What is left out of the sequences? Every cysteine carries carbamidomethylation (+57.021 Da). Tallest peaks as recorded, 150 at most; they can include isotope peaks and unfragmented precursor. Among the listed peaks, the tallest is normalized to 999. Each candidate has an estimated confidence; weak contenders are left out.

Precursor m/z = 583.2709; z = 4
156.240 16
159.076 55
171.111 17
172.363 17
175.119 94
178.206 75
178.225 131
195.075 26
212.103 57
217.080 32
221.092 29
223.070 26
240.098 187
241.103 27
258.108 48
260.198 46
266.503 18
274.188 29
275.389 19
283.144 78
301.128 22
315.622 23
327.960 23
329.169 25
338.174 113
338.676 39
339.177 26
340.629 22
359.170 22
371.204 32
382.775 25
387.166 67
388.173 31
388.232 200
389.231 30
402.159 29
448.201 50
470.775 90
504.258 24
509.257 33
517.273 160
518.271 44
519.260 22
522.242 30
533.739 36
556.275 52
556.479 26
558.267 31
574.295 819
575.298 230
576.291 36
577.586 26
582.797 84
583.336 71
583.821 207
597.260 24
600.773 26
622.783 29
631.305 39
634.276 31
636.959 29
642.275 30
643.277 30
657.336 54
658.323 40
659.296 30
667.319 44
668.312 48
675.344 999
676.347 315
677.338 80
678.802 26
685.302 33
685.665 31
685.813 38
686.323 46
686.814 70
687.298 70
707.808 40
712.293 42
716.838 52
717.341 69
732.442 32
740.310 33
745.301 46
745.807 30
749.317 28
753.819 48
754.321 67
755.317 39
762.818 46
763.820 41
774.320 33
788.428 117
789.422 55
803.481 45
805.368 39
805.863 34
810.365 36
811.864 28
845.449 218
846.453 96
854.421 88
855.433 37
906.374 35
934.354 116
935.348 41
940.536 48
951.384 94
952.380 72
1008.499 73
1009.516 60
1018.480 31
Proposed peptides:
  EQFYHSCK[GG]QYGITGENVR [high]
PTMs: a diglycine remnant of ubiquitin on K8; Elemental formula: C100H148N30O33S; Error: -0.0 ppm; Matched intensity: 55%; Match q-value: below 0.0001; Source protein: CDK5 regulatory subunit-associated protein 3 (CDK5RAP3, Q96JB5); Protein positions: 159-176; Organism: Homo sapiens; Measured neutral mass: 2329.054 Da; Residues whose order the peaks leave open: E1-Q2, F3-Y10
Identified fragments: y1 175.119, y2 274.188, y3 388.232, y4 517.273, y5 574.295, y6 675.344, y6++ 338.174, y7 788.428, y8 845.449, b2 258.108, y3-NH3 371.204, y6-H2O 657.336, y6-NH3 658.323, y6-H2O++ 329.169, b2-H2O 240.098, b3-H2O 387.166, b6-H2O 774.320, b7-H2O 934.354, b11-H2O++ 762.818, int. TG 159.076, int. YG 221.092, int. YH 301.128, int. FYH 448.201, b2-H2O M+1 241.103, y6++ M+1 338.676, y6++ M+2 339.177, b3-H2O M+1 388.173, y3 M+1 389.231, y4 M+1 518.271, y5 M+1 575.298, y6 M+1 676.347, y8 M+1 846.453

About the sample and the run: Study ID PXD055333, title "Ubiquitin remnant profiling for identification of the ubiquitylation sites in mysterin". The sample was taken from Homo sapiens. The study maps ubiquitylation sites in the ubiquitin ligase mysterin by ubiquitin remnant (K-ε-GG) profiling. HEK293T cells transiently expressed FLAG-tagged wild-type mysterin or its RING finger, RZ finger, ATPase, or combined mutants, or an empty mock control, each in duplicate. Conditions of this sample: strain: HEK293T; material: cells; genotype: mysterin RING finger and ATPase mutant (H4014N/K2426A/K2775A) overexpression; extract: K-ε-GG ubiquitin remnant peptide enrichment. Protein digestion was performed with trypsin. Fragmentation by HCD; spectra measured on Orbitrap Fusion Lumos.